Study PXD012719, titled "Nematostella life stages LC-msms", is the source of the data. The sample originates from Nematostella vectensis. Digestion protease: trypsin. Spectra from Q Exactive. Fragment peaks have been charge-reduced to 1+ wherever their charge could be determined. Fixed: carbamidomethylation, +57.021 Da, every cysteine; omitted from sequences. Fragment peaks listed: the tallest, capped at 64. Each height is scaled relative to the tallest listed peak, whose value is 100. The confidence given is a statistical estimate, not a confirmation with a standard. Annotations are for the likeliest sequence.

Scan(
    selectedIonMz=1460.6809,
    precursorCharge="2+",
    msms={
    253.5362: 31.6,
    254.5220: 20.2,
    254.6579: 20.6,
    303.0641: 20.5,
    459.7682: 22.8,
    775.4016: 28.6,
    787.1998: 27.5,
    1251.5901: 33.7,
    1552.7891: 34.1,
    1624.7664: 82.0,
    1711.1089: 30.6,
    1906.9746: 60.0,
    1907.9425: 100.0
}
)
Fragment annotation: y7 775.4016; y11 1251.5901; y14 +TSI 1552.7891; y17 +PWA 1906.9746
Peptide candidates:
1. YIITTCM(+15.99)DPWATSIDFVDDLGAIMR, 55%
Neutral mass: 2919.347 Da